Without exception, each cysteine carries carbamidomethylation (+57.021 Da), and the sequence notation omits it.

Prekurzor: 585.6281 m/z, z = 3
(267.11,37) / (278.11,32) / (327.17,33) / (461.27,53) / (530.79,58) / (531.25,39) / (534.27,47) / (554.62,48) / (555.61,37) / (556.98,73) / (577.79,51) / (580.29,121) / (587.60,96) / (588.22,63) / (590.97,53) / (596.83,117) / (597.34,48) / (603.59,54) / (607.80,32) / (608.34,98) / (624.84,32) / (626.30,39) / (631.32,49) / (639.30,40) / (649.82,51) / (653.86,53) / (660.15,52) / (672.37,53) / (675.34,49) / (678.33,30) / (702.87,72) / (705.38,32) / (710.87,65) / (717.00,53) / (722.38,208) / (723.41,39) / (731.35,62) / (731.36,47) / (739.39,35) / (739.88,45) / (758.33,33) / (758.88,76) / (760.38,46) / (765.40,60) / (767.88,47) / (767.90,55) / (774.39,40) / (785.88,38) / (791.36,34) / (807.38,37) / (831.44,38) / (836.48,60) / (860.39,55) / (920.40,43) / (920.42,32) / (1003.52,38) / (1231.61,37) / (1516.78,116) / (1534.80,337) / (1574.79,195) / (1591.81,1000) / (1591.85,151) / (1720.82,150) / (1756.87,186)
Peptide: YGGGDLDKNLNFVNTK
Posterior probability: 0.99
Modifications: none
Elemental formula: C77H119N21O26
Matched intensity: 48%
Bonds covered: 9 of 15
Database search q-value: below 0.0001
Stretches of unproven order: D5-L6, D7-N9, V13-K16
Identified fragments: y4 461.27, y5 608.34, y6 722.38, y10^2+ 596.83, y12^2+ 710.87, y13^2+ 739.39, y14 1534.80, y14^2+ 767.90, y15 1591.81, b3 278.11, b9 920.42, y9-NH3^2+ 530.79, y14-H2O 1516.78, y14-H2O^2+ 758.88, y15-NH3 1574.79, b12-NH3^2+ 639.30

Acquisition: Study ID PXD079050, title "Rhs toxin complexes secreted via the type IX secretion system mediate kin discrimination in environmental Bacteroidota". Organism(s): Chryseobacterium nematophagum. Conditions of this sample: material: culture supernatant (secreted proteins); time: overnight culture; extract: TCA precipitation. Proteins were cut into peptides with trypsin. Spectra from timsTOF HT.